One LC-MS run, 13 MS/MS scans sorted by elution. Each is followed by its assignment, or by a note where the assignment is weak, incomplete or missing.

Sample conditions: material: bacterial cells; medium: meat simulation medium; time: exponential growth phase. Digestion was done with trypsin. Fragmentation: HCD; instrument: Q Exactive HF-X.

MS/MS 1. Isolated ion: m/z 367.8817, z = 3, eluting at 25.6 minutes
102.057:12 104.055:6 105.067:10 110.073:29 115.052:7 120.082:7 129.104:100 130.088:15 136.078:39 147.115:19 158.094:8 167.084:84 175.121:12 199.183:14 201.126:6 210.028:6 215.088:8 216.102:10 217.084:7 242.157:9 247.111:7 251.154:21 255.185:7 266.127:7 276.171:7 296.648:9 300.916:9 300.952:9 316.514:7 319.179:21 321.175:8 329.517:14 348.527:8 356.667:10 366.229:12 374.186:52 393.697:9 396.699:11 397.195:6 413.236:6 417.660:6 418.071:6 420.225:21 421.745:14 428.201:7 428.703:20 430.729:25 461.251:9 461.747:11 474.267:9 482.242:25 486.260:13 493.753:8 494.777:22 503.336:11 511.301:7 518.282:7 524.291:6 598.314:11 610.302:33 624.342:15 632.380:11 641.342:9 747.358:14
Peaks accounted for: y1 at 175.121, y3 at 319.179, y4 at 482.242, y5 at 610.302, y6 at 747.358, y6++ at 374.186, y7++ at 430.729, y8++ at 494.777, y1-NH3 at 158.094, y5-H2O++ at 296.648, y8-NH3++ at 486.260, Imm-H at 110.073, Imm-Y at 136.078
ID: LKLHQYGSR - 0.98
Calculated monoisotopic mass: 1100.6091 Da | Protein's organism: Carnobacterium maltaromaticum

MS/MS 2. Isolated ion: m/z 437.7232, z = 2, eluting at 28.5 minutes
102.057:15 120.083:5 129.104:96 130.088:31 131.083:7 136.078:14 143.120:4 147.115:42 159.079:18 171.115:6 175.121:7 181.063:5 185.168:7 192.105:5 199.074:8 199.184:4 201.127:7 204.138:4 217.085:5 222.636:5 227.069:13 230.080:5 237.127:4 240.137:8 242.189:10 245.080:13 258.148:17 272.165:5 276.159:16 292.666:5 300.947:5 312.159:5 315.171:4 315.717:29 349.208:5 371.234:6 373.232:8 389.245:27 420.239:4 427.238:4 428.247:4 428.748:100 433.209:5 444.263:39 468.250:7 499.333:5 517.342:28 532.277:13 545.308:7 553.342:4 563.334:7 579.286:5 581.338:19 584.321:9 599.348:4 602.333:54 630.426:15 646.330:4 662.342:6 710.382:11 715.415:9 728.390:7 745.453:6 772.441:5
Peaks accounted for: y1 at 175.121, y3 at 433.209, y4 at 532.277, b3 at 230.080
ID: GGDIVEER - 0.40; else another sequence or form - 0.60

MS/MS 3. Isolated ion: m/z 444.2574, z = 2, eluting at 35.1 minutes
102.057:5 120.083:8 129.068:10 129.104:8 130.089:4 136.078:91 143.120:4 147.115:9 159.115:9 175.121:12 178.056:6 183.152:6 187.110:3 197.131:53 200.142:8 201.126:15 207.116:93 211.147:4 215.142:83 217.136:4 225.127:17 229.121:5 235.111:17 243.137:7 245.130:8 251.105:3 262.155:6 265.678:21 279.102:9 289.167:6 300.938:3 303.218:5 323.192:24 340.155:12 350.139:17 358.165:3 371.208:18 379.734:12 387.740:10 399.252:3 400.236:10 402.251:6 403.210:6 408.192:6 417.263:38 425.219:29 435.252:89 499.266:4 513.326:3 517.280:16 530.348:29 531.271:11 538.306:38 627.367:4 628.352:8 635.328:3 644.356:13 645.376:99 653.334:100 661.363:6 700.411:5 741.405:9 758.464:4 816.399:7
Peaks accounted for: y1 at 147.115, y2 at 303.218, y4 at 530.348, y4++ at 265.678, y5 at 645.376, y5++ at 323.192, y6 at 758.464, y6++ at 379.734, b2 at 243.137, b3 at 358.165, b6 at 741.405, y1-H2O at 129.104, y1-NH3 at 130.089, y4-NH3 at 513.326, y5-H2O at 627.367, y5-NH3 at 628.352, b2-H2O at 225.127, b3-H2O at 340.155, a1 at 102.057, a2 at 215.142, precursor-H2O++ at 435.252, internal-DNLR at 499.266
ID: ELDNLRK - 0.55; else ELDLNRK - 0.15; else another sequence or form - 0.30
These differ by one swap of neighbours.

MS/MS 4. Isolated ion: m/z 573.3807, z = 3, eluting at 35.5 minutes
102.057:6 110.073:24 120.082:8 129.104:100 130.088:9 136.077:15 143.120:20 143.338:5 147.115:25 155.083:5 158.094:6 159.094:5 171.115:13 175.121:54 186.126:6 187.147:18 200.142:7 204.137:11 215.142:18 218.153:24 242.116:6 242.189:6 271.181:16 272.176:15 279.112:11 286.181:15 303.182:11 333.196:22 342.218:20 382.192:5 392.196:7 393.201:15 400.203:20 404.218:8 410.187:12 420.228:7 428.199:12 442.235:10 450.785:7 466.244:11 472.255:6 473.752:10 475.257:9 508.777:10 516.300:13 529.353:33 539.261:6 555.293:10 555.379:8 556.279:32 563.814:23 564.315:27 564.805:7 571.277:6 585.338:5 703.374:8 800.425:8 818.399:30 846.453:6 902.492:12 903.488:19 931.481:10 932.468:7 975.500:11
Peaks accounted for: no ion series assigned
ID: unknown

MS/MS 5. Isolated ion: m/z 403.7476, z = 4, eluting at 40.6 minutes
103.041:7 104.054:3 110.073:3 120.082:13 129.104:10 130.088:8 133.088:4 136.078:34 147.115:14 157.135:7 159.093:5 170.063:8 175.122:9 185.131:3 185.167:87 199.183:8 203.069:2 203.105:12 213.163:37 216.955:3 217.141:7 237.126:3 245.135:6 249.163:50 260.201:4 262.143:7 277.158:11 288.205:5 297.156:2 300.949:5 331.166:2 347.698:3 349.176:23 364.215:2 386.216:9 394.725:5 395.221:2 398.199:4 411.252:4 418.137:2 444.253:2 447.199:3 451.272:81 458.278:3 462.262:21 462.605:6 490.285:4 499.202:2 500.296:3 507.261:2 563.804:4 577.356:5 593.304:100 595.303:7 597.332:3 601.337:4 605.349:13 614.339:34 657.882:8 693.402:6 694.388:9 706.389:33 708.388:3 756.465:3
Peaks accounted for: y1 at 147.115, y2 at 260.201, y10++ at 601.337, y11++ at 657.882, y12++ at 693.402, y12+++ at 462.605, y13+++ at 500.296, y1-H2O at 129.104, y1-NH3 at 130.088, a2 at 199.183
ID: ILALNRGEKEDILK - 0.85; else another sequence or form - 0.15
Calculated monoisotopic mass: 1610.9356 Da | Protein's organism: Carnobacterium maltaromaticum

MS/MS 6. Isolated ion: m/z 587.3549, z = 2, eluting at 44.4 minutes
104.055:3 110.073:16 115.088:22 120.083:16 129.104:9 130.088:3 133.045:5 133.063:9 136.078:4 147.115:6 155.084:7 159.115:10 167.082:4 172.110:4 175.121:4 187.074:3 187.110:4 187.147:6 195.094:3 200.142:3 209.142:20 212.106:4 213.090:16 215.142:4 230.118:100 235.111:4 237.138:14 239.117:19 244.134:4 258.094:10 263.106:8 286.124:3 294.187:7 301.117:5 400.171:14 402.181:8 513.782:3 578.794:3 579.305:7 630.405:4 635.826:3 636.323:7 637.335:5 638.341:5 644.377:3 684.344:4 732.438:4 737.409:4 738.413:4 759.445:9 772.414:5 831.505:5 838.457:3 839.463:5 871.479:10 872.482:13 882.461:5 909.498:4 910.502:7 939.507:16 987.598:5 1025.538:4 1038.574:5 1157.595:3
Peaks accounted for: y1 at 147.115, y7 at 732.438, y8 at 831.505, y10 at 987.598, b2 at 187.110, b3 at 244.134, y1-H2O at 129.104, y1-NH3 at 130.088, a2 at 159.115
ID: SVGVVTSIVGQK - 0.75; else another sequence or form - 0.25

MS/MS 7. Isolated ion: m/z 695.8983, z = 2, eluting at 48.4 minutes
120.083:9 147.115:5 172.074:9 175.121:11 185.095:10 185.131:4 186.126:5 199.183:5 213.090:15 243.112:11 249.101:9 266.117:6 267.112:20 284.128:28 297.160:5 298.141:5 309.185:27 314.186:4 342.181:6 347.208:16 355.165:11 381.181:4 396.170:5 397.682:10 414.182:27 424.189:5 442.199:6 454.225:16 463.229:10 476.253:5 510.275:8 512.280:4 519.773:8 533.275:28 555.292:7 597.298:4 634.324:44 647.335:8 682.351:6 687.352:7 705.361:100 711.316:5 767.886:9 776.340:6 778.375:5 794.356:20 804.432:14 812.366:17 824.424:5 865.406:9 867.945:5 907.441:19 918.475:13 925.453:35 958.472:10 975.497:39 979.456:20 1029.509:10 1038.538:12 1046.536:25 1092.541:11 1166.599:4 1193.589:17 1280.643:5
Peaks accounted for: no ion series assigned
ID: unassigned

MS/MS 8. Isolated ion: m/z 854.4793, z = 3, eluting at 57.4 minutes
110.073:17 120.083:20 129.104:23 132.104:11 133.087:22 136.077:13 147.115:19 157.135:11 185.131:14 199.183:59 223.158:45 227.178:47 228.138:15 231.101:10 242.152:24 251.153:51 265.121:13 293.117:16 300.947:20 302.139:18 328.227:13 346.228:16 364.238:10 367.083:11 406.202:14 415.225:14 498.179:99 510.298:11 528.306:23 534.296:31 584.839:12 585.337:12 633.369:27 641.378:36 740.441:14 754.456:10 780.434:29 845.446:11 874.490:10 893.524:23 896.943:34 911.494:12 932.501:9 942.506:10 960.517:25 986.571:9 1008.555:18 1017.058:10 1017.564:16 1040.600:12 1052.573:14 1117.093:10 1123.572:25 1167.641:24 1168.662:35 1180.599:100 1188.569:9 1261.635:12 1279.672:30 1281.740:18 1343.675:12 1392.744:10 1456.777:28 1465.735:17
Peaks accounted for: no ion series assigned
ID: none found
Seems to contain ions of: LLTEALGDKVQLVGDDLFVTNTAK, 3+, precursor 854.15. Ions: b5 at 528.306, b10 at 1040.600, b11 at 1168.662, b12 at 1281.740, y13 at 1392.744

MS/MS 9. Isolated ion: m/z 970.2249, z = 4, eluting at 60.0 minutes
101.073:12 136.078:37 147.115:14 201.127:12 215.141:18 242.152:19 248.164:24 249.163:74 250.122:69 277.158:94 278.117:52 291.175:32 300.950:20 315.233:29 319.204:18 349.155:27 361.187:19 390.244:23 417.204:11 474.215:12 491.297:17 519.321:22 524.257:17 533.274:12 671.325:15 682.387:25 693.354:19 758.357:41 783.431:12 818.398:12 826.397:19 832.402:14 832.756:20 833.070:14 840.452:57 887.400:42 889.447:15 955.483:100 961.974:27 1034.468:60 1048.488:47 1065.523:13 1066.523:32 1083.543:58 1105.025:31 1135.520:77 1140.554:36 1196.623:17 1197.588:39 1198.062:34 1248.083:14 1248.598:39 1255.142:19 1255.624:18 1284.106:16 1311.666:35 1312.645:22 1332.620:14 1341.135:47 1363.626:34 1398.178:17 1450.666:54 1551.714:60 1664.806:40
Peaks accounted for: no ion series assigned
ID: no confident match

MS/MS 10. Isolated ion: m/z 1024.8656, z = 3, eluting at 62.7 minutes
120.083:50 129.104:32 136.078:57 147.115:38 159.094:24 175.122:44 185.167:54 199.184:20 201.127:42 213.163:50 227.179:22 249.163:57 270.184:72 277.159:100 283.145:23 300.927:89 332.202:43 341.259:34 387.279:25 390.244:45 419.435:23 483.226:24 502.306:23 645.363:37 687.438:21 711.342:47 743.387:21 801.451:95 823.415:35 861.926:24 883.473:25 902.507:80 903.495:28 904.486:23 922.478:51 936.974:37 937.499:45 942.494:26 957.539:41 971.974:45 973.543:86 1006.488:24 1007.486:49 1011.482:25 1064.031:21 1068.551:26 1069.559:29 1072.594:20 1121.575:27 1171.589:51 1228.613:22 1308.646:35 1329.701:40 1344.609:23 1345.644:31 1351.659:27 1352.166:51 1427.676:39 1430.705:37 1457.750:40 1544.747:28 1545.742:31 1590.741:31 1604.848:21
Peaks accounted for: no ion series assigned
ID: no confident match

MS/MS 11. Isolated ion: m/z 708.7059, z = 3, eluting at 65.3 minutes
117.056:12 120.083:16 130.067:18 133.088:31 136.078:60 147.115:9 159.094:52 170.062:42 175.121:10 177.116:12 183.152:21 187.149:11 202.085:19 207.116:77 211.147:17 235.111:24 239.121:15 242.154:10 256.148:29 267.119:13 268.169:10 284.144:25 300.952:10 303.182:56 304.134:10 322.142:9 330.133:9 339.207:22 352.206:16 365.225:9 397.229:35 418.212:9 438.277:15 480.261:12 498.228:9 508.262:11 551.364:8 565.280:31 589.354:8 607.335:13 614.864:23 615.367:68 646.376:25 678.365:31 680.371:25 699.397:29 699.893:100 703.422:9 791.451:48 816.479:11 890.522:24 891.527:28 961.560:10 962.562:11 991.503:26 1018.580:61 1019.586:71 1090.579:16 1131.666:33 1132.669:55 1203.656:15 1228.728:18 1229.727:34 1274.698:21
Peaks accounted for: no ion series assigned
ID: unknown

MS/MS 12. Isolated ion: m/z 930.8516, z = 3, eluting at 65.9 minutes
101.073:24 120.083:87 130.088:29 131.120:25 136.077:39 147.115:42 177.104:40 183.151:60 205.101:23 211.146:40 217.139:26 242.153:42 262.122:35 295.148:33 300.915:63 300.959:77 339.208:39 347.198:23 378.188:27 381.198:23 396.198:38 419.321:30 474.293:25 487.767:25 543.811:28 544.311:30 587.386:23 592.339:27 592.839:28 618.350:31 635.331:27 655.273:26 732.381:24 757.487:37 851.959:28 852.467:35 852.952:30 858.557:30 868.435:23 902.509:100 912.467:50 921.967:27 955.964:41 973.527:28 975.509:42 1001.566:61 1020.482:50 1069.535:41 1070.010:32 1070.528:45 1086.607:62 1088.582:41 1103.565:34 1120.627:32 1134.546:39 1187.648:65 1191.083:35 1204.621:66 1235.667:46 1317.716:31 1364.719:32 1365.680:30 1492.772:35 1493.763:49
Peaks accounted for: no ion series assigned
ID: none found

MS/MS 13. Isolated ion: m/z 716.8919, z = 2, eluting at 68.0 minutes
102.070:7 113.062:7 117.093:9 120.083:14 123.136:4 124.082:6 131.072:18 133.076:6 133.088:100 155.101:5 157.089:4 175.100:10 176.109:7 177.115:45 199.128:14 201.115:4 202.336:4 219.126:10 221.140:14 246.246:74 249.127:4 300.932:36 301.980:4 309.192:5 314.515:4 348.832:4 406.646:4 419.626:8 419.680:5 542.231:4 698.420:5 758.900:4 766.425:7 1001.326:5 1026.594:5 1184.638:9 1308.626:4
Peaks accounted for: no ion series assigned
ID: no confident match